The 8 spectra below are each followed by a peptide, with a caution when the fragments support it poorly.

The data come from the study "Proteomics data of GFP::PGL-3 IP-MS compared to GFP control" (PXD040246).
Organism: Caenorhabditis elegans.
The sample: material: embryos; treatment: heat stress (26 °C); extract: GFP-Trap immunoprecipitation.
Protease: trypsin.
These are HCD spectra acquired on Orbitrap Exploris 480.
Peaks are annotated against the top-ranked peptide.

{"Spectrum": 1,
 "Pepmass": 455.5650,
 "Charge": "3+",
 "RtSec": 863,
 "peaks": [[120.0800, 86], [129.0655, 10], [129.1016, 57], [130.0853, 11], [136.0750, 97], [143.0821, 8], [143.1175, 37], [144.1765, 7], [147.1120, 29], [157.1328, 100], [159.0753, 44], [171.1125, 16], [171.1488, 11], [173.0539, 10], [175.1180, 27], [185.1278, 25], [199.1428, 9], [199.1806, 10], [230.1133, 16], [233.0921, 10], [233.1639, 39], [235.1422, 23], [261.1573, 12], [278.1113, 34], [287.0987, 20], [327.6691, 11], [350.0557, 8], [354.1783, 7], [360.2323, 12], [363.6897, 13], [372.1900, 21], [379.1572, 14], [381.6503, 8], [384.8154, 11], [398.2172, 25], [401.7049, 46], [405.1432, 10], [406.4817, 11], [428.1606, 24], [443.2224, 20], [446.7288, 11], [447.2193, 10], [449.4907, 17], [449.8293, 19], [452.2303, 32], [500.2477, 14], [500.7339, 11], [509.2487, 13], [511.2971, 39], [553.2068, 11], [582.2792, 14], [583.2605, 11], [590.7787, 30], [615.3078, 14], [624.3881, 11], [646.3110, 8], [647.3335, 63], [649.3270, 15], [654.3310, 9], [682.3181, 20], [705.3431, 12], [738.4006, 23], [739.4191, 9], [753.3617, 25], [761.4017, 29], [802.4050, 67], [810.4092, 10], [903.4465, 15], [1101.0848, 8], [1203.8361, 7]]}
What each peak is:
y_1	175.1180
y_2	360.2323
y_5	705.3431
y_6	802.4050
y_6(2+)	401.7049
y_7	903.4465
y_7(2+)	452.2303
y_8(2+)	509.2487
y_9(2+)	590.7787
b_2	185.1278
y_7-18(2+)	443.2224
y_8-18(2+)	500.2477
y_8-17(2+)	500.7339
a_2	157.1328
int YNT	379.1572
imm. Y	136.0750
Best match: AIYNTPSEEK(+57.02)R
Confidence: 0.50
Next best: AIYNTPSEE(+57.02)KR (0.15); AIYNTPSE(+57.02)EKR (0.10)
The peaks do not settle the modification site.
Neutral mass: 1363.673 Da

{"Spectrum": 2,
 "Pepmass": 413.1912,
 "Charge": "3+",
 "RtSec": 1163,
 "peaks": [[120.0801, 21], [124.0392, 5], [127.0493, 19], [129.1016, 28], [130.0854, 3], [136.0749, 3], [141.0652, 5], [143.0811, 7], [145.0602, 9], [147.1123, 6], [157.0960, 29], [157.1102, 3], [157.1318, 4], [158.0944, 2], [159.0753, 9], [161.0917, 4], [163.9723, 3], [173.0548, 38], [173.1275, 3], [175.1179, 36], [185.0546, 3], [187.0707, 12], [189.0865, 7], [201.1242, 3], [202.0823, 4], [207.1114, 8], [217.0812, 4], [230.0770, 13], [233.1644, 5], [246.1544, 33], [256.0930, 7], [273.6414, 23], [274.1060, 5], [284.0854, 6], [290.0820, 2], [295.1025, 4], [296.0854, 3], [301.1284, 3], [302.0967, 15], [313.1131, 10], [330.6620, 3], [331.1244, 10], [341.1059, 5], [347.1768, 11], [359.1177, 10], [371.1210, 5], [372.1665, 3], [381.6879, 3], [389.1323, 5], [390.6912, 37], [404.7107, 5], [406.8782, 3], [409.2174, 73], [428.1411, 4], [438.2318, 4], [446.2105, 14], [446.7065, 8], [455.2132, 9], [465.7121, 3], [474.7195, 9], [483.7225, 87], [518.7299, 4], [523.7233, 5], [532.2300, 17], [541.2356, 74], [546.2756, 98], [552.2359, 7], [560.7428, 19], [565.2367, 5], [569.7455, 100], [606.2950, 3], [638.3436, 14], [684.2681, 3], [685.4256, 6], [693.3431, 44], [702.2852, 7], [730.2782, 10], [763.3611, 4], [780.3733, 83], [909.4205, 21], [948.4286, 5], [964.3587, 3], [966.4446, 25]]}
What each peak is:
y_1	175.1179
y_2	246.1544
y_3	409.2174
y_4	546.2756
y_4(2+)	273.6414
y_5	693.3431
y_5(2+)	347.1768
y_6	780.3733
y_6(2+)	390.6912
y_7	909.4205
y_7(2+)	455.2132
y_8	966.4446
y_8(2+)	483.7225
y_9(2+)	541.2356
y_10(2+)	569.7455
b_2	157.0960
b_10(2+)	532.2300
y_6-18(2+)	381.6879
y_7-18(2+)	446.2105
y_8-18	948.4286
y_8-18(2+)	474.7195
y_10-18(2+)	560.7428
a_2	129.1016
int GN(+0.98)-28	145.0602
int GE-28	159.0753
int GN(+0.98)	173.0548
int GE	187.0707
int ES-28	189.0865
int ES	217.0812
int GN(+0.98)G	230.0770
int N(+0.98)GE-18	284.0854
int HY	301.1284
int N(+0.98)GE	302.0967
int GN(+0.98)GE	359.1177
int SFH	372.1665
imm. F	120.0801
imm. Y	136.0749
Best match: VGN(+0.98)GESFHYAR
Confidence: 0.99
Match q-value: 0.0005 | Protein match: 1,4-alpha-glucan branching enzyme (CELE_T04A8.7, Q22137) | Protein positions: 535-545 | Neutral mass: 1236.552 Da

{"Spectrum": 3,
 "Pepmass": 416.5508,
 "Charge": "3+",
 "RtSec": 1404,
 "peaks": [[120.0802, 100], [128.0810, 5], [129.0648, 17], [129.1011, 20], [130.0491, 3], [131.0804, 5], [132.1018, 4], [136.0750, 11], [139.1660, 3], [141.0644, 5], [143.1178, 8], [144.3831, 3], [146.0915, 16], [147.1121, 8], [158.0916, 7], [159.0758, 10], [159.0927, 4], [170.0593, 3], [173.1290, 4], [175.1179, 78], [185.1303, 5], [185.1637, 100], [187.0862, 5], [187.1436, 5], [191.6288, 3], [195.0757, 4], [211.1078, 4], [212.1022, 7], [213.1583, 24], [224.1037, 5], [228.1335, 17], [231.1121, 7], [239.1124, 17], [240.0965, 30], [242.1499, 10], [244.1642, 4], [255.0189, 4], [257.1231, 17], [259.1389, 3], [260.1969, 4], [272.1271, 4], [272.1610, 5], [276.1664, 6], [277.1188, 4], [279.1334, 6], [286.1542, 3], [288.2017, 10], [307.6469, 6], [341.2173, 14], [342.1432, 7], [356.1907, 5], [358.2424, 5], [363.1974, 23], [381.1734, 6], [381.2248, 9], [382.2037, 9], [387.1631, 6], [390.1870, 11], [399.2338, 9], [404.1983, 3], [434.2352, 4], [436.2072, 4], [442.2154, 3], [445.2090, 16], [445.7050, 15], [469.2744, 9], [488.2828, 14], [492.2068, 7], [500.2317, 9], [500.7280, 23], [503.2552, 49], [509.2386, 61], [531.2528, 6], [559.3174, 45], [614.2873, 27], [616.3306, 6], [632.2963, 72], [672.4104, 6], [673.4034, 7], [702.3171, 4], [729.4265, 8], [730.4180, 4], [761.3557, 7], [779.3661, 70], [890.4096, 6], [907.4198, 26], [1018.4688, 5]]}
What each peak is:
y_1	175.1179
y_2	276.1664
y_3	363.1974
y_4	434.2352
y_5	503.2552
y_6	632.2963
y_7	779.3661
y_7(2+)	390.1870
y_8	907.4198
b_2	213.1583
b_3	341.2173
b_4	469.2744
y_1-17	158.0916
y_2-17	259.1389
y_6-18	614.2873
y_6-18(2+)	307.6469
y_7-18	761.3557
y_8-18(2+)	445.2090
y_8-17(2+)	445.7050
y_9-18(2+)	509.2386
a_2	185.1637
int AS-28	131.0804
int S(-18.01)A	141.0644
int AS	159.0758
int VQ	228.1335
int QQ	257.1231
int FE	277.1188
int VQQ	356.1907
imm. F	120.0802
Best match: LVQQFES(-18.01)ASTR
Confidence: 0.90
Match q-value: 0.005 | Protein match: Vitellogenin-6 (vit-6, P18948) | Protein positions: 523-533 | Neutral mass: 1246.631 Da

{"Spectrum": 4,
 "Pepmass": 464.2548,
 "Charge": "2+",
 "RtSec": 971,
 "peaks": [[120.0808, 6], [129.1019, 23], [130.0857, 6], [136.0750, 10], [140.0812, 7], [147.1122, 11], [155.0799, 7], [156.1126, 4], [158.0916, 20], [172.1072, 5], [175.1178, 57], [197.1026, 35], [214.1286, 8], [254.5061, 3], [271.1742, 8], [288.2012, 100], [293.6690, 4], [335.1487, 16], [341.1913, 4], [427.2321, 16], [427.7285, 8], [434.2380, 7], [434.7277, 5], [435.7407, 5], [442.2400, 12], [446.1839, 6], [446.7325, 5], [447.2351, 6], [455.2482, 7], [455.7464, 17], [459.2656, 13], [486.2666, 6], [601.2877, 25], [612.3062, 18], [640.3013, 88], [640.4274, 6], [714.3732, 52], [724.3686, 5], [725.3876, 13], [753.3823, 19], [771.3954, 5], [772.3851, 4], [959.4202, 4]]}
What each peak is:
y_1	175.1178
y_2	288.2012
y_4	486.2666
y_5	601.2877
y_6	714.3732
y_7(2+)	435.7407
b_2	214.1286
b_4	442.2400
b_6	640.3013
b_7	753.3823
y_1-17	158.0916
y_2-17	271.1742
y_7-17(2+)	427.2321
b_2-17	197.1026
a_6	612.3062
a_7	725.3876
parent-18(2+)	455.2482
Best match: GRLDS(-18.01)ELR
Confidence: 0.50
Next best: GRLDSE(-18.01)LR (0.35)
The peaks do not settle the modification site.
Neutral mass: 926.495 Da

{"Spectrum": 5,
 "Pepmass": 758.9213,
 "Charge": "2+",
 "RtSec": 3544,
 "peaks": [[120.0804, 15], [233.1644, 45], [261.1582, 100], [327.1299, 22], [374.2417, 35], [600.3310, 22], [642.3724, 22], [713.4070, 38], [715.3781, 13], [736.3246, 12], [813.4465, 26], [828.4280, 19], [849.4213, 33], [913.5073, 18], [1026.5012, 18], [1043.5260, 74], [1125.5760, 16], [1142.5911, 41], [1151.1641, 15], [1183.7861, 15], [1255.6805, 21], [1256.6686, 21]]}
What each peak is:
y_5	642.3724
y_6	713.4070
y_7	828.4280
y_9	1043.5260
y_10	1142.5911
y_11	1255.6805
b_2	261.1582
b_3	374.2417
y_9-17	1026.5012
y_10-17	1125.5760
a_2	233.1644
imm. F	120.0804
Best match: LFLVNTDAPALWR isolated at M+1
Confidence: 0.99
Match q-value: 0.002 | Protein match: FLYWCH transcription factor 2 (flh-2, Q18225) | Protein positions: 444-456 | Neutral mass: 1515.828 Da (M+1 peak)

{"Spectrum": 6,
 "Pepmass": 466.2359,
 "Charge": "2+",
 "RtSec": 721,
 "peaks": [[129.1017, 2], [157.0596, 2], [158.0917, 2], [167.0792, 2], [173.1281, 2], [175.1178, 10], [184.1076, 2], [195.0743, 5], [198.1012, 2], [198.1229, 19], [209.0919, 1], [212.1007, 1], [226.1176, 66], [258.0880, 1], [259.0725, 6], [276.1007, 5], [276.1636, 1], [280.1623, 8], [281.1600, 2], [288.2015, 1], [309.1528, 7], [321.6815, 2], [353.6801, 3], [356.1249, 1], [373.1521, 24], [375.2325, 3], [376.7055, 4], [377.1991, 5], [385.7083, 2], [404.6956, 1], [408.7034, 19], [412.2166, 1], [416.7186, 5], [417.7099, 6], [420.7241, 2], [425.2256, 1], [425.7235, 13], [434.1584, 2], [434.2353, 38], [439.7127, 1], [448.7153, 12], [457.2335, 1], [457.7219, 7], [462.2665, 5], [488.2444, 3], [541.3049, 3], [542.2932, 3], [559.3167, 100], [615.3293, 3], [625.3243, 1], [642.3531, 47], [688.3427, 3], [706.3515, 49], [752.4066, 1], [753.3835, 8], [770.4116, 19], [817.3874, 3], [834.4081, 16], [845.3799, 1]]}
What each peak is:
y_1	175.1178
y_2	288.2015
y_3	375.2325
y_4	462.2665
y_5	559.3167
y_5(2+)	280.1623
y_6	706.3515
y_6(2+)	353.6801
y_7	834.4081
y_7(2+)	417.7099
b_2	226.1176
b_3	373.1521
y_1-17	158.0917
y_5-18	541.3049
y_5-17	542.2932
y_6-64	642.3531
y_6-18	688.3427
y_6-64(2+)	321.6815
y_7-64	770.4116
y_7-17	817.3874
y_7-64(2+)	385.7083
y_7-18(2+)	408.7034
b_2-17	209.0919
b_3-64	309.1528
b_3-17	356.1249
a_2	198.1229
parent-64(2+)	434.2353
parent-18(2+)	457.2335
parent-17(2+)	457.7219
int QM(+15.99)	276.1007
Best match: PQM(+15.99)PSSLR
Confidence: 0.99
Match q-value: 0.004 | Neutral mass: 930.457 Da

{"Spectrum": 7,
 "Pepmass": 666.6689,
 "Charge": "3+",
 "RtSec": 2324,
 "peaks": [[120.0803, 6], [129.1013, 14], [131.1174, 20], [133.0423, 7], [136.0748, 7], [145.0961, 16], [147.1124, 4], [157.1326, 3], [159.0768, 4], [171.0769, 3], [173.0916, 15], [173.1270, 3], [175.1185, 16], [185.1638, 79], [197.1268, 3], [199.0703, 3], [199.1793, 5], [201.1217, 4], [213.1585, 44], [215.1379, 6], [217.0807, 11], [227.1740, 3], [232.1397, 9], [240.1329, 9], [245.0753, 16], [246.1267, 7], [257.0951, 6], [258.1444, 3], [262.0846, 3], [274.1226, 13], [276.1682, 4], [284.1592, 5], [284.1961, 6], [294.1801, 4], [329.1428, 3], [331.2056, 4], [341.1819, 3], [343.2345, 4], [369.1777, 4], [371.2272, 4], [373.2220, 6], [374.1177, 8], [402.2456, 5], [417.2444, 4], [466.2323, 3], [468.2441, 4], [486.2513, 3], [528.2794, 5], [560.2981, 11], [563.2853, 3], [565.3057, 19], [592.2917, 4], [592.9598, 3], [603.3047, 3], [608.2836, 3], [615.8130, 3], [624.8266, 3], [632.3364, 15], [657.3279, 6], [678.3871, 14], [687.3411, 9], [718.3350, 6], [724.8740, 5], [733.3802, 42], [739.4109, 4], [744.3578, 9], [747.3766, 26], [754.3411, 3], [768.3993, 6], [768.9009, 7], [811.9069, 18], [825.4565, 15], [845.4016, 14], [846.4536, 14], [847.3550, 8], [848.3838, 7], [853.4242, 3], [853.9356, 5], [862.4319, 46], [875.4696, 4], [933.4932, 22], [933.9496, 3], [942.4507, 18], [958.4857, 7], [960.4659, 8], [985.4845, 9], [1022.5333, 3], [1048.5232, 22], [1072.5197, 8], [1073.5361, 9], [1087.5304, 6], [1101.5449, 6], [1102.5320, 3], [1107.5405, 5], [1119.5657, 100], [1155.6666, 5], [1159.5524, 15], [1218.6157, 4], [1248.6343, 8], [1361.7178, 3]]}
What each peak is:
y_1	175.1185
y_2	276.1682
y_6	747.3766
y_7	875.4696
y_8	1022.5333
y_9(2+)	560.2981
y_10	1248.6343
y_10(2+)	624.8266
y_11	1361.7178
y_12(2+)	724.8740
y_13(2+)	768.3993
y_14(2+)	811.9069
y_15(2+)	862.4319
y_16(2+)	942.4507
b_2	274.1226
y_10-18(2+)	615.8130
y_15-18(2+)	853.4242
y_15-17(2+)	853.9356
y_16-17(2+)	933.9496
a_2	246.1267
int PFK	373.2220
imm. F	120.0803
imm. C(cam)	133.0423
y_13(2+)+i	768.9009
Best match: IC(+57.02)TSSSIEPFKPLC(+57.02)TTR isolated at M+1
Confidence: 0.99
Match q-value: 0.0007 | Protein match: Nuclear pore complex protein 14 (npp-14, Q17602) | Protein positions: 133-149 | Neutral mass: 1996.985 Da (M+1 peak)

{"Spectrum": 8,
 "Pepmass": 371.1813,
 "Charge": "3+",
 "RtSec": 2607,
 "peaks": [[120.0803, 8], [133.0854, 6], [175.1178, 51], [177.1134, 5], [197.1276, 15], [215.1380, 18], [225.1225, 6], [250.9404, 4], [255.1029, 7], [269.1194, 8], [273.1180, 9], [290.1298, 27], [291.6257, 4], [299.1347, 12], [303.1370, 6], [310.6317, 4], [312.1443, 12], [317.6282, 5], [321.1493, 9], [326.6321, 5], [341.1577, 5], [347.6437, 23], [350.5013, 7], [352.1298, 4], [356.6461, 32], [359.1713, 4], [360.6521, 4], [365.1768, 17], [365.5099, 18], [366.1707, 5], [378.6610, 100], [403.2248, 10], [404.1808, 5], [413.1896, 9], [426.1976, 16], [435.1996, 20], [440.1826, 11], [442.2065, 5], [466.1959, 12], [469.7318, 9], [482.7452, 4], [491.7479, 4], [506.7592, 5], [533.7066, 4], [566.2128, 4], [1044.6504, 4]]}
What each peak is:
y_1	175.1178
y_3	403.2248
y_6(2+)	378.6610
y_7(2+)	435.1996
y_8(2+)	491.7479
y_2-17	273.1180
y_7-18(2+)	426.1976
y_8-18(2+)	482.7452
b_2-18	225.1225
a_2	215.1380
parent-18(3+)	365.1768
parent-17(3+)	365.5099
Best match: ELIDTVLDR and a calcium ion in place of two protons (+37.947 Da), position not fixed by the fragments
Confidence: 0.90
Neutral mass: 1110.522 Da